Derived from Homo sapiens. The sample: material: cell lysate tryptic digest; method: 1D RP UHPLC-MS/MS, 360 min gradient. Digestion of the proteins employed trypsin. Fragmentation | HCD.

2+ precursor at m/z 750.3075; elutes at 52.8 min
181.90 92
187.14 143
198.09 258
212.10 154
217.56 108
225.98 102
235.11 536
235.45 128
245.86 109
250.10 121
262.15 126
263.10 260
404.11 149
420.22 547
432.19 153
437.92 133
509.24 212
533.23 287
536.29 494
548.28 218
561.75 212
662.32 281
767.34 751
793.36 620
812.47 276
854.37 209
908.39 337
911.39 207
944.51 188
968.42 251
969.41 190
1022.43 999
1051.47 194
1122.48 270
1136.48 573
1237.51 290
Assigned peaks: 262.15 y2; 420.22 y4; 548.28 y5; 662.32 y6; 793.36 y7; 908.39 y8; 1022.43 y9; 1136.48 y10; 1237.51 y11; 263.10 b2; 235.11 a2
Likeliest peptide: DFTNNDMNQGTSR (99%)
PTMs: none
Chemical formula: C58H90N20O25S
Monoisotopic mass: 1498.6107 Da
Explained intensity: 47%
Protein match: Fanconi anemia group J protein (BRIP1, Q9BX63)
Species: Homo sapiens
Neutral mass: 1498.600 Da